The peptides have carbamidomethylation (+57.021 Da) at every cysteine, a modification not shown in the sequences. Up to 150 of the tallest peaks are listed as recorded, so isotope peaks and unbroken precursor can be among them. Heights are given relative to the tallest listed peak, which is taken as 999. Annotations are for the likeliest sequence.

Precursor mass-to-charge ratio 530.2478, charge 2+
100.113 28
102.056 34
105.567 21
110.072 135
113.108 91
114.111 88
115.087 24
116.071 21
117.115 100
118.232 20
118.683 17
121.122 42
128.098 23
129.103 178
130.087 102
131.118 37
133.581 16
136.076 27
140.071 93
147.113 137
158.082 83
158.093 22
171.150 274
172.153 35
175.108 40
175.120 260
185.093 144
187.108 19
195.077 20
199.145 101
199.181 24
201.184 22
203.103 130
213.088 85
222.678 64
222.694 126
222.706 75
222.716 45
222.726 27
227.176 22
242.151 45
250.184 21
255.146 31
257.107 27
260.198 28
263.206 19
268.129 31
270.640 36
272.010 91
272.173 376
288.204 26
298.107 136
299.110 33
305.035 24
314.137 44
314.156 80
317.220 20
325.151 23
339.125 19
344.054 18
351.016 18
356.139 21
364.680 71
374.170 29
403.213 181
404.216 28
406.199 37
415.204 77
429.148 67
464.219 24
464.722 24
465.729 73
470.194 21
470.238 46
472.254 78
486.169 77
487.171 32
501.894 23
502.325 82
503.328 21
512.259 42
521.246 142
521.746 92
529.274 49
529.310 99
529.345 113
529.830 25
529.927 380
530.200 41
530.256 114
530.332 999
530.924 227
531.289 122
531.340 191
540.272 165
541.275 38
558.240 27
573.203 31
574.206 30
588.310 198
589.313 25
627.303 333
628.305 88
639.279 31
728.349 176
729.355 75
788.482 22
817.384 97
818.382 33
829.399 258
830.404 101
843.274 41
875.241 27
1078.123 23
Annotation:
- 175.120: y1
- 272.173: y2
- 403.213: y3
- 540.272: y4
- 270.640: y4^2+
- 627.303: y5
- 314.156: y5^2+
- 728.349: y6
- 364.680: y6^2+
- 829.399: y7
- 415.204: y7^2+
- 465.729: y8^2+
- 158.093: y1-NH3
- 255.146: y2-NH3
- 406.199: y7-H2O^2+
- 213.088: b2-H2O
- 314.137: b3-H2O
- 639.279: b6-H2O
- 102.056: a1
- 203.103: a2
- 521.246: parent-H2O^2+
- 356.139: internal-SHM
- 110.072: Imm-H
- 404.216: y3 M+1
- 521.746: parent-H2O^2+ M+1
- 541.275: y4 M+1
- 628.305: y5 M+1
- 729.355: y6 M+1
- 830.404: y7 M+1
Possible identities:
1. ETTTSHMPR - 0.99
Modified residues: none | Error: -0.4 ppm | Share of listed intensity explained: 34% | Bond coverage: 8 of 8 | Protein: Transforming growth factor beta-1-induced transcript 1 protein (TGFB1I1, O43294) | Position in protein: 12-20 | Measured neutral mass: 1058.481 Da | Residues whose order the peaks leave open: none

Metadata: Source organism: Homo sapiens. Sample details: material: kidney tissue; method: LC-MS/MS, Q Exactive HF. Which fragmentation method? HCD.